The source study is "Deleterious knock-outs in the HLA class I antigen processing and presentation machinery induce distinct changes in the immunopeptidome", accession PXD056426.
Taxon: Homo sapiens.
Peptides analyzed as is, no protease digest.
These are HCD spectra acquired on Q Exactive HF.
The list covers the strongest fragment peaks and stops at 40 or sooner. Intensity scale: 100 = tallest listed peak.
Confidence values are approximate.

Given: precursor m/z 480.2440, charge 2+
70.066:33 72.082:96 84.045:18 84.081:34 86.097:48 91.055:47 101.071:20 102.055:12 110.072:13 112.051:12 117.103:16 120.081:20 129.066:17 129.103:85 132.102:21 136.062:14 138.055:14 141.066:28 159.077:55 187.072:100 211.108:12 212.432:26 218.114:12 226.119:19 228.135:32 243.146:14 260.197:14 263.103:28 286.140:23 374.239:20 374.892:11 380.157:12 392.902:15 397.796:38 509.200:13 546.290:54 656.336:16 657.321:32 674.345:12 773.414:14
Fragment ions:
  132.10 y1 +L
  260.20 y2 +K
  374.24 y3 +N
  546.29 y5 +GD
  674.35 y6 +Q
  773.41 y7 +V
  187.07 b2 +GE
  286.14 b3 +V
  656.34 y6-H2O
  657.32 y6-NH3
  159.08 a2
  228.14 int(VQ)
  243.15 int(NK)
  72.08 Imm-V
  84.05 Imm-E-H2O
  84.08 Imm-K-NH3
  86.10 Imm-L/I
  101.07 Imm-Q
  102.06 Imm-E
Best hit: GEVQGDNKL (99%)
Modified residues: none
Error: +1.5 ppm
Matched intensity: 57%
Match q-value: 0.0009
Protein: Coiled-coil domain-containing protein 149 (CCDC149, Q6ZUS6)
Species: Homo sapiens
Residues whose order the peaks leave open: G1-E2, G5-D6